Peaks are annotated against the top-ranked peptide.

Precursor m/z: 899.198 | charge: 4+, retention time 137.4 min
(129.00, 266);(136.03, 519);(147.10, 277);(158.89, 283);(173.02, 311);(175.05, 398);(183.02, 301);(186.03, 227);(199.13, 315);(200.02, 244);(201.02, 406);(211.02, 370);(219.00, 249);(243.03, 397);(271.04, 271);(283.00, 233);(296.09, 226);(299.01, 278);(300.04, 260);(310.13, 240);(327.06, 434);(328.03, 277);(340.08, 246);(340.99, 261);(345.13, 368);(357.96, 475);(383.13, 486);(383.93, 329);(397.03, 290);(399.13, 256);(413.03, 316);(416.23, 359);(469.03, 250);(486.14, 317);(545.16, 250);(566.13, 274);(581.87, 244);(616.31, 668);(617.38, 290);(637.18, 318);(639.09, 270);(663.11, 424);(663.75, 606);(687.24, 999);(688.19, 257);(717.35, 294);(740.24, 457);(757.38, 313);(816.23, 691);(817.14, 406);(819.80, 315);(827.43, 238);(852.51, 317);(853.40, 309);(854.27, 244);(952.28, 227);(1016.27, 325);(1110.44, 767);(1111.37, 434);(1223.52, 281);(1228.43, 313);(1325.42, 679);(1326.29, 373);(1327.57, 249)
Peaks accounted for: 175.05 y1 | 345.13 y3 | 173.02 y3++ | 416.23 y4 | 545.16 y5 | 616.31 y6 | 687.24 y7 | 816.23 y8 | 1016.27 y10 | 566.13 y11++ | 1228.43 y12 | 1325.42 y13 | 357.96 b3 | 486.14 b4 | 271.04 y2-NH3 | 327.06 y3-H2O | 399.13 y4-NH3 | 340.08 b3-H2O | 340.99 b3-NH3 | 469.03 b4-NH3 | 158.89 a2 | 757.38 b7 or b20+++ | 1223.52 b22-NH3++ or b22-H2O++ | 136.03 imm. Y | 617.38 y6 isotope | 688.19 y7 isotope | 817.14 y8 isotope | 1326.29 y13 isotope
Putative IDs:
  DAK[Carbamyl]QAEAILSNQEYTLAHLEPPDSLEAAEAGIR (60%)
  [Carbamyl]-DAKQAEAILSNQEYTLAHLEPPDSLEAAEAGIR (25%)
The site of the modification is ambiguous.
Source protein: Spectrin beta chain, erythrocytic (SPTB, P11277)
Taxon: Homo sapiens
Precursor neutral mass: 3592.763 Da

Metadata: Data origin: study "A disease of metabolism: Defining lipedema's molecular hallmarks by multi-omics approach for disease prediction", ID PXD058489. Sample origin: Homo sapiens. The digest was prepared with trypsin. The mass spectrometer was Orbitrap Fusion Lumos. Fragment masses are of low resolution, good to about 0.5 m/z.